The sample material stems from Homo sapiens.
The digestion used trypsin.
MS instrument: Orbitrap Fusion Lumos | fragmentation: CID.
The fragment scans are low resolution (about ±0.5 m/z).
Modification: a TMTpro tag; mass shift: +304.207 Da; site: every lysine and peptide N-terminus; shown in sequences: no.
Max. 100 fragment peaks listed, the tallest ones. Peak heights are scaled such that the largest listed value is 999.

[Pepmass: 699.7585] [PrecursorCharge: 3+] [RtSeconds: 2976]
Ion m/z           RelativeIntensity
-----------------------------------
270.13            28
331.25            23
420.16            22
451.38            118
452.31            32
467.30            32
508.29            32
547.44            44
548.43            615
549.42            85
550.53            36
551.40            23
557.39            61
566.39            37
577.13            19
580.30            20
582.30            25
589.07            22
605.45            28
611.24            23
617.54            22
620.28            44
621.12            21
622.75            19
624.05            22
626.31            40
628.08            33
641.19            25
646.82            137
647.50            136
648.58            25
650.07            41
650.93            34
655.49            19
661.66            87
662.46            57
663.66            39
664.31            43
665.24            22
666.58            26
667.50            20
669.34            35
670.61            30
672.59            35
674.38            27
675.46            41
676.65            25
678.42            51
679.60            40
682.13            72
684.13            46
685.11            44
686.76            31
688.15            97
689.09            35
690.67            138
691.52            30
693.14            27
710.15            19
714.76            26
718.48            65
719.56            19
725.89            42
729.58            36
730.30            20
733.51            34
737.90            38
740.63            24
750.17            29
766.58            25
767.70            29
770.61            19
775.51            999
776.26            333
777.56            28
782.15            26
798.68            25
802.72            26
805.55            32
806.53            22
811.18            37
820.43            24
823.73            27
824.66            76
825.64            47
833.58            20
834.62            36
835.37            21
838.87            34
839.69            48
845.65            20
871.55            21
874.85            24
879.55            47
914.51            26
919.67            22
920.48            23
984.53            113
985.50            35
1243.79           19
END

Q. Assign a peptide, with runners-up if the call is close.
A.
#1 NQQPVLPAGLQVPK: confident, 99%

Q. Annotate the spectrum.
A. 451.38 [y1], 548.43 [y2], 647.50 [y3], 775.51 [y4], 557.39 [y8++], 776.26 [y12++], 547.44 [b2], 675.46 [b3], 871.55 [b5], 984.53 [b6], 661.66 [b10++], 452.31 [y1 iso1], 549.42 [y2 iso1], 648.58 [y3 iso1], 985.50 [b6 iso1]

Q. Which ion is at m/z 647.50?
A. Assignment for m/z 647.50: y3, i.e. the last 3 residues (VPK), charge 1+.

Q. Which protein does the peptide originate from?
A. Exosome complex component 10 (EXOSC10, Q01780), residues 137 to 150.

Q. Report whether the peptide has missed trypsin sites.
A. No, none.

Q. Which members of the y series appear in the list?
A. y1, y2, y3, y4, y8 and y12.